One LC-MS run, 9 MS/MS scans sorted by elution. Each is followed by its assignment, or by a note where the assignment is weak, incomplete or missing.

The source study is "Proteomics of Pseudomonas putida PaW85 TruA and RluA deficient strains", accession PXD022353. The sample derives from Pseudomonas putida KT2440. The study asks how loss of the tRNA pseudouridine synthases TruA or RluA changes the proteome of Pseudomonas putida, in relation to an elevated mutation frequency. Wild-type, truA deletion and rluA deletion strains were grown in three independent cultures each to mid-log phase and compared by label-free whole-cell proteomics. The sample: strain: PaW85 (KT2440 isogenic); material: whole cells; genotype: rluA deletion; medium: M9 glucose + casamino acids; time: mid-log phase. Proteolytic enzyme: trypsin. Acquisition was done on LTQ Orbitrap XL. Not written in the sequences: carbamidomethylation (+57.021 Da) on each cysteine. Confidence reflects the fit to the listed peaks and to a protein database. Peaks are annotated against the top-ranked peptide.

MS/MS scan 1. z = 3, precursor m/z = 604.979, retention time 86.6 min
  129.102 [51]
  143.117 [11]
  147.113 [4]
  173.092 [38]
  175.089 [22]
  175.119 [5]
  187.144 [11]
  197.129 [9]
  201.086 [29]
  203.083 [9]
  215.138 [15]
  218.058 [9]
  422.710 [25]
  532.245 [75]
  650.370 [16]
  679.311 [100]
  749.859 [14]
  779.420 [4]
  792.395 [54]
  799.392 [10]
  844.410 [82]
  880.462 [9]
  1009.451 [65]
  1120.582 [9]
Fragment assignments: 129.102: y1-H2O, 147.113: y1, 187.144: a2, 197.129: b2-H2O, 215.138: b2, 422.710: y7++, 749.859: y14++, 799.392: y15++, 844.410: y7
Proposed sequence: LTVSDQGPGIPEADREK at M+1
Estimated confidence: very likely, 90%
Formula: C76H126N22O29
Source protein: histidine kinase (kdpD, Q88FD9)
Taxon: Pseudomonas putida
Residues the ladder does not order: L1-T2, S4-I10, P11-E16

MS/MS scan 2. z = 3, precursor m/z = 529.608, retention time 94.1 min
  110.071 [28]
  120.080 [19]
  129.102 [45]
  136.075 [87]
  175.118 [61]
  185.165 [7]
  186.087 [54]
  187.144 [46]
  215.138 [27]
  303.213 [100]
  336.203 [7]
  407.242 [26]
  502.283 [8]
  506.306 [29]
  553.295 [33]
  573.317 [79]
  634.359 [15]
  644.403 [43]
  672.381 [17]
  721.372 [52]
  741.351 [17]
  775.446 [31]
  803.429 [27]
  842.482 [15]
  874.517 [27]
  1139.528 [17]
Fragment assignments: 110.071: H immonium, 120.080: F immonium, 129.102: y1-H2O, 336.203: b3, 407.242: b4, 506.306: b5, 553.295: y5, 634.359: b6, 741.351: y7
Proposed sequence: VVHAVQPNGMSAFTK at M+1
Estimated confidence: likely, 70%
Not ruled out: VVHAVQPN[Deamidated]GMSAFTK (long shot, 20%)
Source protein: Phosphate transport system permease protein PstA (PP_5327, Q88C56)
Taxon: Pseudomonas putida

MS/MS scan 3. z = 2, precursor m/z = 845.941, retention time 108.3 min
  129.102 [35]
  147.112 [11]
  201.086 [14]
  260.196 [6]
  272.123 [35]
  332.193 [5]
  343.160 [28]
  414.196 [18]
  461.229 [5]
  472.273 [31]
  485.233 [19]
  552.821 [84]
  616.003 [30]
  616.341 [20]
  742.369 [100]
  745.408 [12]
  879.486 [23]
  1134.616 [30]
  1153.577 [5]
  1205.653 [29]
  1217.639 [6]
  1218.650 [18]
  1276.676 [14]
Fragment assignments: 129.102: y1-H2O, 147.112: y1, 201.086: b2, 272.123: b3, 332.193: y3, 343.160: b4, 414.196: b5, 461.229: y4, 485.233: b6, 745.408: y15++, 1134.616: y10, 1205.653: y11, 1276.676: y12
Proposed sequence: AEAAAAAGKEFLVENAK at M+1
Estimated confidence: near certain, 99%
Formula: C74H120N20O25
Source protein: Peptidyl-prolyl cis-trans isomerase (fklB-I, Q88Q14)
Taxon: Pseudomonas putida
Residues the ladder does not order: A1-E2, G8-V13, N15-A16

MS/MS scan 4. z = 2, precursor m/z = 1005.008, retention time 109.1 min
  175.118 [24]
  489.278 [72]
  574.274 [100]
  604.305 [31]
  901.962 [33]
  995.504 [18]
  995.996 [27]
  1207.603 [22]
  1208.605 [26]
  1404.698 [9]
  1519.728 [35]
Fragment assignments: 175.118: y1, 489.278: y4, 574.274: y10++, 604.305: y5, 995.504: precursor-H2O++, 995.996: precursor-NH3++, 1404.698: b13, 1519.728: b14
Proposed sequence: LASYLVVDNASRDDSVQR at M+1
Estimated confidence: toss-up, 60%
Not ruled out: something unlisted (toss-up, 40%)

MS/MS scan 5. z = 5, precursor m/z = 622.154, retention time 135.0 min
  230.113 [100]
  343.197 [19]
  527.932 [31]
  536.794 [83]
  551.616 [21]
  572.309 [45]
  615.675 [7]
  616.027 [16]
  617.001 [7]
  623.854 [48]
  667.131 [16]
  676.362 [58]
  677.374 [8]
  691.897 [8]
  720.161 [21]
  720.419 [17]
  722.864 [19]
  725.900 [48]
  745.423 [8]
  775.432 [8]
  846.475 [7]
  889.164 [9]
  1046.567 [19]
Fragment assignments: 230.113: b2, 343.197: b3, 616.027: y18+++, 676.362: y6, 677.374: y13++, 725.900: y14++, 775.432: y7, 846.475: y8, 1046.567: y10
Proposed sequence: TQLVLSDRYIAPGKLPVHASLAVGAVHHR at M+1
Estimated confidence: very likely, 90%
Formula: C140H229N43O37
Source protein: Glutamate synthase [NADPH] large chain (gltB, Q88CV4)
Taxon: Pseudomonas putida
Residues the ladder does not order: T1-Q2, V4-A11, P12-L15, V17-A19, S20-L21, G24-R29

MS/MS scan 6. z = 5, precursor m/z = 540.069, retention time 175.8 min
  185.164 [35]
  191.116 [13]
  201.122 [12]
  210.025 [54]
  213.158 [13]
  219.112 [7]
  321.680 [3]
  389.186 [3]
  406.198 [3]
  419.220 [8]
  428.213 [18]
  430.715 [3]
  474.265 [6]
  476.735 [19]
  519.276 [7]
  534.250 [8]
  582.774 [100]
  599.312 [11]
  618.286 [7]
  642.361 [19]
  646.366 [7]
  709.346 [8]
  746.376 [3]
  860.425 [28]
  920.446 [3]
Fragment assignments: 185.164: a2, 213.158: b2, 419.220: y6++, 428.213: internal-VEQA, 476.735: y7++, 534.250: y8++, 582.774: y9++, 618.286: y10++, 920.446: b8
Proposed sequence: VIFMDKGEIVEQAAPDDFFDRPR at M+1
Estimated confidence: very likely, 90%
Formula: C121H183N31O37S
Source protein: Amino acid ABC transporter-ATP-binding subunit (yhdZ, Q88NB2)
Taxon: Pseudomonas putida
Residues the ladder does not order: V1-I2, F3-E8, I9-A13, F18-R23

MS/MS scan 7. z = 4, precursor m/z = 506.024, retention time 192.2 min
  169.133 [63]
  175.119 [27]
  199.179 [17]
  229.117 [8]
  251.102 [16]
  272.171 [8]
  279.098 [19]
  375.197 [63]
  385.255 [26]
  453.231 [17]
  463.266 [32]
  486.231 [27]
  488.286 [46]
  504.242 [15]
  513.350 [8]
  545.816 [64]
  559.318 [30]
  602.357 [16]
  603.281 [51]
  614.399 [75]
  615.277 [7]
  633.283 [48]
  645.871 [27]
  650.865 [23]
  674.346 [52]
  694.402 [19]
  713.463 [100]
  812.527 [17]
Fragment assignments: 175.119: y1, 229.117: internal-ID, 251.102: internal-DY-CO, 272.171: y2, 279.098: internal-DY, 385.255: y3, 463.266: y12+++, 486.231: b5-H2O, 504.242: b5, 513.350: y4, 545.816: y9++, 602.357: y10++, 614.399: y5, 615.277: b6-H2O, 633.283: b6, 645.871: y11++, 694.402: y12++, 713.463: y6, 812.527: y7
Proposed sequence: TPASFEPSIDYVVTKLPR at M+1
Estimated confidence: near certain, 99%
Formula: C93H146N22O28
Source protein: Carbamoyl phosphate synthase large chain (carB, Q88DU6)
Taxon: Pseudomonas putida
Residues the ladder does not order: T1-F5, D10-Y11

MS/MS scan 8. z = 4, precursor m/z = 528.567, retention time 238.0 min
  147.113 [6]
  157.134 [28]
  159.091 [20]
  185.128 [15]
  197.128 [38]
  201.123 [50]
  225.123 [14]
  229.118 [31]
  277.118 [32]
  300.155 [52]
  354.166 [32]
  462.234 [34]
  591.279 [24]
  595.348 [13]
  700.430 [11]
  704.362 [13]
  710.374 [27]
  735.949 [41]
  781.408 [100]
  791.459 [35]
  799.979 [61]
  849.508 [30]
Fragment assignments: 147.113: y1, 157.134: a2, 185.128: b2, 201.123: internal-DL-CO, 229.118: internal-DL, 300.155: b3, 700.430: y13++, 735.949: y14++, 781.408: b8-NH3, 791.459: y15-NH3++, 799.979: y15++, 849.508: y16++
Proposed sequence: IADLVQASVKELEKLGAVVK at M+1
Estimated confidence: very likely, 90%
Formula: C95H168N24O29
Source protein: Glutamyl-tRNA(Gln) amidotransferase subunit A (gatA, Q88PB9)
Taxon: Pseudomonas putida
Residues the ladder does not order: I1-A2, S8-V19

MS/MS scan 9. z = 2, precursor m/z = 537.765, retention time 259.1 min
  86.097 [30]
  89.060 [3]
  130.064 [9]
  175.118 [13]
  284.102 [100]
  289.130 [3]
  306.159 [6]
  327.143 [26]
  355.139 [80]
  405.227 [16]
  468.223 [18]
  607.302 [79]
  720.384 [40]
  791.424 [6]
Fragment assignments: 86.097: L/I immonium, 175.118: y1, 284.102: b2, 289.130: y2-NH3, 306.159: y2, 327.143: a3, 355.139: b3, 405.227: y3, 468.223: b4, 607.302: y5, 720.384: y6, 791.424: y7
Proposed sequence: WN[Ammonia-loss]ALAMVMR
Estimated confidence: likely, 70%
Not ruled out: something unlisted (long shot, 30%)